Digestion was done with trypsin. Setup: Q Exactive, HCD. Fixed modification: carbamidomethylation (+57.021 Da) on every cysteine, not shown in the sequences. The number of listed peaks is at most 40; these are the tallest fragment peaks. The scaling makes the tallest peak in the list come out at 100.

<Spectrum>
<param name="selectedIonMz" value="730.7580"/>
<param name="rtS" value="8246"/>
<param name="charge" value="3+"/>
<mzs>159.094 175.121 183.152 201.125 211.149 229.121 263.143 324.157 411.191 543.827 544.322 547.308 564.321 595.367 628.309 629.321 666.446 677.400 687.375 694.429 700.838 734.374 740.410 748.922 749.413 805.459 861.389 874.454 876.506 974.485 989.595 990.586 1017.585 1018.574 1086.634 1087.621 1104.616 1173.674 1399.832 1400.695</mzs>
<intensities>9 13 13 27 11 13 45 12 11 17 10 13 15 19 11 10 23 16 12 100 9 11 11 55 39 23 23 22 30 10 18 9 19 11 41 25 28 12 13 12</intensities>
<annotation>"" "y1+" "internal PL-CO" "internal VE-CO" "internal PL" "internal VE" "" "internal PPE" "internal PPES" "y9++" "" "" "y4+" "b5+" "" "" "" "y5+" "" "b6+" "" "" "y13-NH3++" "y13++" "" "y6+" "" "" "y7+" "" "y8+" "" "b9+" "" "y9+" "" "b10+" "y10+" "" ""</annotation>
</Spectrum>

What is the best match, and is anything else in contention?
1. RPVELVPPESPLAQLFLER | 99%

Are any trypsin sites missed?
There are none.

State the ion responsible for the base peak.
That peak, m/z 694.429, is b6+: the first 6 residues (RPVELV), charge 1+.

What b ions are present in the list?
b5, b6, b9 and b10.